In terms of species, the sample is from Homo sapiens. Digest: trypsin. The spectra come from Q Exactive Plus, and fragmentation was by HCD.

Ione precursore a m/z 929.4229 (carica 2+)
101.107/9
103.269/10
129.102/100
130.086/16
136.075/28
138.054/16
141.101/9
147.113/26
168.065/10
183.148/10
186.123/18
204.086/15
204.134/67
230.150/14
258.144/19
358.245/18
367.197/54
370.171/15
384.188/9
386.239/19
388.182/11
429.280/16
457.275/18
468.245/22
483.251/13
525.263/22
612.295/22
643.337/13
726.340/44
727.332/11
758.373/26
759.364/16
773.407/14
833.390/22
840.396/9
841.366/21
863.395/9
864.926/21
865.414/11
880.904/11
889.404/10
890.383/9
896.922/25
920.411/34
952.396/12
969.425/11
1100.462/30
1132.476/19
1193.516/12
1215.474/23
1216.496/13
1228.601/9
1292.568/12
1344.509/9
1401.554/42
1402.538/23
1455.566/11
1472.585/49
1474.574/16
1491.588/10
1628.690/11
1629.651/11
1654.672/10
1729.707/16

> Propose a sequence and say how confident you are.
1. KTGVAGEDMQDNSGTYGK, 99%

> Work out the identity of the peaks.
101.107	a1
129.102	y1-H2O
130.086	y1-NH3
136.075	immonium Y
147.113	y1
186.123	y2-H2O
204.134	y2
230.150	b2
258.144	int. TGV
358.245	a4
367.197	y3
386.239	b4
429.280	a5
457.275	b5
468.245	y4
525.263	y5
612.295	y6
643.337	b7
726.340	y7
758.373	b8
841.366	y8
889.404	b9
920.411	parent-H2O^2
952.396	y9-NH3
969.425	y9
1100.462	y10
1132.476	b11
1215.474	y11
1401.554	y13
1455.566	y14-NH3
1472.585	y14
1628.690	y16
1654.672	b16
1729.707	y17

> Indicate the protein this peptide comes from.
Protein kinase C delta type (PRKCD, Q05655), residues 319 to 336.